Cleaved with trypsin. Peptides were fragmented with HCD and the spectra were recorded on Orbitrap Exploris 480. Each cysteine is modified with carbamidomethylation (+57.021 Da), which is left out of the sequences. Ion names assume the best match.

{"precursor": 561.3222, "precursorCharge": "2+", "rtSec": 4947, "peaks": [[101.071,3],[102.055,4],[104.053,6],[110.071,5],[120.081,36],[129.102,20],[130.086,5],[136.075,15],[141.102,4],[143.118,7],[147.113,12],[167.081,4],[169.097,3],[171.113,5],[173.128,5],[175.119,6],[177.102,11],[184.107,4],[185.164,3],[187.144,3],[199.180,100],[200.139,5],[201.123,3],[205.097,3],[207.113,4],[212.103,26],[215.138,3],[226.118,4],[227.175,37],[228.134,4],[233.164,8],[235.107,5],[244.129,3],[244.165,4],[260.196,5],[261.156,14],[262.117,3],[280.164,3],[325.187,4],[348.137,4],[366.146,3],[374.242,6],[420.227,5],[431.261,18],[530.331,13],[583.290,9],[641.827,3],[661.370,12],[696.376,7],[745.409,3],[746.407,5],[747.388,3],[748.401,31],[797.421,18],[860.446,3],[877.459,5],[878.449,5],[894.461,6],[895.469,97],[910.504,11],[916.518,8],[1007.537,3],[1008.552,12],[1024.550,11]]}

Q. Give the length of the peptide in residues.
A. It has 10 residues.

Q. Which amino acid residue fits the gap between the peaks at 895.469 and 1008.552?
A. The step is 113.083; leucine or isoleucine (L/I) has residue mass 113.084 and matches it.

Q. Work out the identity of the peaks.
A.
- 147.113: y1
- 261.156: y2
- 431.261: y4
- 530.331: y5
- 661.370: y6
- 895.469: y8
- 1008.552: y9
- 227.175: b2
- 374.242: b3
- 748.401: b7
- 129.102: y1-H2O
- 130.086: y1-NH3
- 244.129: y2-NH3
- 877.459: y8-H2O
- 878.449: y8-NH3
- 199.180: a2
- 143.118: internal GL-CO
- 171.113: internal GL
- 200.139: internal LN-CO
- 207.113: internal FS-CO
- 228.134: internal LN
- 235.107: internal FS
- 348.137: internal FSM-H2O
- 366.146: internal FSM
- 104.053: imm M
- 120.081: imm F

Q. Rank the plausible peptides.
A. IIFSMVGLNK
Certainty: firm, 99%
Not ruled out: nothing close

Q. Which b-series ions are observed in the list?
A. b2, b3 and b7.

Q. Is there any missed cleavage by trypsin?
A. None.